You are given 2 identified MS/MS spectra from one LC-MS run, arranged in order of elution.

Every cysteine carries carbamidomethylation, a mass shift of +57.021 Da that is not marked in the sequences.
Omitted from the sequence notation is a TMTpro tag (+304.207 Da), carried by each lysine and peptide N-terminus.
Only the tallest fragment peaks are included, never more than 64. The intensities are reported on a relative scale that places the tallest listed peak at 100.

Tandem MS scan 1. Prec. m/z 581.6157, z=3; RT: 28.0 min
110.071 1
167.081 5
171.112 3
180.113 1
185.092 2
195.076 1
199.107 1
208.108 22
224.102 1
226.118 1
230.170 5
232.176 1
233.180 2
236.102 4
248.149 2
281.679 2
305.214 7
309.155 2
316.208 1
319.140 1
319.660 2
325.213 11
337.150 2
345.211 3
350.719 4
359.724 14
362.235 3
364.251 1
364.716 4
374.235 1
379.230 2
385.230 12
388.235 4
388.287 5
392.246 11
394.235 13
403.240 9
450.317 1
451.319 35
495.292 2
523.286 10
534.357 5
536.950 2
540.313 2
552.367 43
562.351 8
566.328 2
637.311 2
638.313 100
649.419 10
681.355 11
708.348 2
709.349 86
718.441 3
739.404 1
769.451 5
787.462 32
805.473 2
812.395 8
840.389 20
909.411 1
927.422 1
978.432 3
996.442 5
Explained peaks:
  171.11 PT-CO internal
  199.11 PT internal
  305.21 whole tag
  316.21 y3-H2O++
  325.21 y3++
  359.72 y4-H3PO4++
  364.25 a1
  392.25 b1
  403.24 y5-H3PO4++
  451.32 y1
  495.29 a2
  523.29 b2
  534.36 y2-H2O
  552.37 y2
  638.31 b3
  649.42 y3
  681.36 a4
  709.35 b4
  718.44 y4-H3PO4
  805.47 y5-H3PO4
  812.40 a5
  840.39 b5
  909.41 b6-H2O
  927.42 b6
  996.44 b7-H3PO4
Suggested sequence: SMDAMSS(+79.97)PTK (secure, 99%)
Mods: phosphorylation on S7
Chemical formula: C57[13C]14H122N13[15N]4O26PS2
Bonds covered: 9 of 9
Protein match: Microtubule-actin cross-linking factor 1, isoforms 1/2/3/4/5 (MACF1, Q9UPN3)

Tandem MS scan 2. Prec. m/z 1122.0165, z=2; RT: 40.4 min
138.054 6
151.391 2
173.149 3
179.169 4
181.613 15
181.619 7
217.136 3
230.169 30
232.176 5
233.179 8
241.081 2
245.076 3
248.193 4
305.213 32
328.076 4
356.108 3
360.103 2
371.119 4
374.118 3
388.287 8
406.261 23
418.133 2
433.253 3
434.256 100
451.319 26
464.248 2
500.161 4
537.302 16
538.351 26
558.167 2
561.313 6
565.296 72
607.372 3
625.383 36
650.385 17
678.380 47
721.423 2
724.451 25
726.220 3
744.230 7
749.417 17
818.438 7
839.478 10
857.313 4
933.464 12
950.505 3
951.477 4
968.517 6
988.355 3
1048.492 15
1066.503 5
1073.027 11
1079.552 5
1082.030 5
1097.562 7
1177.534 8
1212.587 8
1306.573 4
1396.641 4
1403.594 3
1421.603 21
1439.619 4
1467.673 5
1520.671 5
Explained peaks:
  245.08 DE internal
  305.21 whole tag
  356.11 DEE-H2O internal
  360.10 DDE internal
  374.12 DEE internal
  406.26 a1
  434.26 b1
  451.32 y1
  537.30 a2
  538.35 y2
  565.30 b2
  607.37 y3-H2O
  625.38 y3
  650.39 a3
  678.38 b3
  721.42 a4
  724.45 y4
  749.42 b4
  818.44 b5-H3PO4
  839.48 y5
  933.46 b6-H3PO4
  950.51 y6-H2O
  968.52 y6
  1048.49 b7-H3PO4
  1073.03 p-H3PO4++
  1079.55 y7-H2O
  1097.56 y7
  1177.53 b8-H3PO4
  1212.59 y8
  1306.57 b9-H3PO4
  1396.64 y10-H3PO4
  1421.60 b10-H3PO4
  1467.67 y11-H3PO4
  1520.67 b11-H3PO4
Suggested sequence: EMLAS(+79.97)DDEEDVSSK (secure, 99%)
Mods: phosphorylation on S5
Chemical formula: C77[13C]14H150N17[15N]4O39PS
Bonds covered: 12 of 13
Protein match: Nexilin (NEXN, Q0ZGT2)

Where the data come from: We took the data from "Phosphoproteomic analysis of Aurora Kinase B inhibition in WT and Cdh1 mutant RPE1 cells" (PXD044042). Species of origin: Homo sapiens. Conditions of this sample: strain: RPE1; material: cells; tmt mix: wild type and Cdh1 mutant, barasertib and untreated. enzyme=trypsin. Instrument = Orbitrap Eclipse; fragmentation = HCD.